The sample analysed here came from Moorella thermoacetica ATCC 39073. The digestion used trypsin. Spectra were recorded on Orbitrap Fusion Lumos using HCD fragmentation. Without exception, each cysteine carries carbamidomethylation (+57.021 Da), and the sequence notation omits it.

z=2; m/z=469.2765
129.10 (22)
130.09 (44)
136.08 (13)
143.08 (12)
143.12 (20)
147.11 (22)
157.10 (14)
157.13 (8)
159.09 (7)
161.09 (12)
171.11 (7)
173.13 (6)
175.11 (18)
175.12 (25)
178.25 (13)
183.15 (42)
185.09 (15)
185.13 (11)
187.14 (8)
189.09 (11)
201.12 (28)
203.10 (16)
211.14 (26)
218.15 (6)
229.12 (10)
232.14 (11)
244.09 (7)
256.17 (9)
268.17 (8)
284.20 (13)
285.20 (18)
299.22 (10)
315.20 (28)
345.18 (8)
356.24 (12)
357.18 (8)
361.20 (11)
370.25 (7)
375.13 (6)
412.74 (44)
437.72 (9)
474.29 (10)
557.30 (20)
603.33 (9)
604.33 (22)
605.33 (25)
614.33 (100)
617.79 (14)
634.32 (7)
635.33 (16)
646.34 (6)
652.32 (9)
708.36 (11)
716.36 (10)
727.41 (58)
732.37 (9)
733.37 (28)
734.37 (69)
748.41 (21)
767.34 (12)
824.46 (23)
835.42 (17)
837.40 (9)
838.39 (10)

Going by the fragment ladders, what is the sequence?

Neutral precursor mass: 936.538 Da, from m/z 469.2765 at charge 2+.

y ions read from the C-terminal end; the starting point is water plus a proton (19.018):
y1 175.12: +156.10 = R
y2 232.14: +57.02 = G
y 557.30: +325.16 = residues not identified by this step
y 614.33: +57.03 = G
y 727.41: +113.08 = L/I
y 824.46: +97.05 = P
MH+ minus the last y ion: 113.09 = L/I

Sequence with mass gaps: LPLG[325.16 Da]GR. L stands for leucine or isoleucine, which have the same mass.

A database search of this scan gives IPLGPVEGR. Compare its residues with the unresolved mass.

325.16 Da is PVE, whose residues add up to 325.164.
Whole peptide: calculated 936.539 Da, measured 936.538.

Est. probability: 0.99
Identified fragments:
| m/z | ion |
|---|---|
| 175.12 | y1 |
| 183.15 | a2 |
| 211.14 | b2 |
| 232.14 | y2 |
| 268.17 | int PLG |
| 412.74 | y8^2+ |
| 557.30 | y5 |
| 614.33 | y6 |
| 727.41 | y7 |
| 824.46 | y8 |